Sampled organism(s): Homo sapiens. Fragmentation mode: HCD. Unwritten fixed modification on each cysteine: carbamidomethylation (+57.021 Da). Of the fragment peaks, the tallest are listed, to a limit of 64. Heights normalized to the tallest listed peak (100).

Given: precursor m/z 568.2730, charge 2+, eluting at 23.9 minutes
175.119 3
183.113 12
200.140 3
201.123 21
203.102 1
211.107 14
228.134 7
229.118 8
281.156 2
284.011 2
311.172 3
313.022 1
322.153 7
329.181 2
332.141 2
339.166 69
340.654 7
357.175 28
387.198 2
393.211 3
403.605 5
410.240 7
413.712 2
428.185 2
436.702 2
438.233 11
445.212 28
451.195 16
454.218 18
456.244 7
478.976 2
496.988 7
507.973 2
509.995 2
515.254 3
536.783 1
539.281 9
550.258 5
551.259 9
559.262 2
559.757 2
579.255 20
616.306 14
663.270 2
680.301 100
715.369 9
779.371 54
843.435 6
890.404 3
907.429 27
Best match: EVQVTQEM[Oxidation]R
Confidence: almost certain
PTMs: oxidation on M8
Formula: C45H78N14O18S
Theoretical neutral mass: 1134.5339 Da
Precursor error: -2.2 ppm
Intensity explained: 88%
Cleavages seen: 7 of 8
From protein: C-Jun-amino-terminal kinase-interacting protein 3 (MAPK8IP3, Q9UPT6)
Position in protein: 318-326
Order not fixed by the main ion series: E1-V2
Labelled peaks:
175.119 3 y1
183.113 12 unassigned
200.140 3 int(VQ-CO)
201.123 21 a2
203.102 1 unassigned
211.107 14 b2-H2O
228.134 7 int(VQ)
229.118 8 b2
281.156 2 unassigned
284.011 2 unassigned
311.172 3 unassigned
313.022 1 unassigned
322.153 7 y2
329.181 2 a3
332.141 2 y5-NH3++
339.166 69 b3-H2O
340.654 7 y5++
357.175 28 b3
387.198 2 y3-CH4SO
393.211 3 unassigned
403.605 5 unassigned
410.240 7 unassigned
413.712 2 unassigned
428.185 2 unassigned
436.702 2 unassigned
438.233 11 b4-H2O
445.212 28 y7-H2O++
451.195 16 y3
454.218 18 y7++
456.244 7 b4
478.976 2 unassigned
496.988 7 unassigned
507.973 2 unassigned
509.995 2 unassigned
515.254 3 y4-CH4SO
536.783 1 unassigned
539.281 9 b5-H2O
550.258 5 unassigned
551.259 9 unassigned
559.262 2 p-H2O++
559.757 2 p-NH3++
579.255 20 y4
616.306 14 y5-CH4SO
663.270 2 y5-NH3
680.301 100 y5
715.369 9 y6-CH4SO
779.371 54 y6
843.435 6 y7-CH4SO
890.404 3 y7-NH3
907.429 27 y7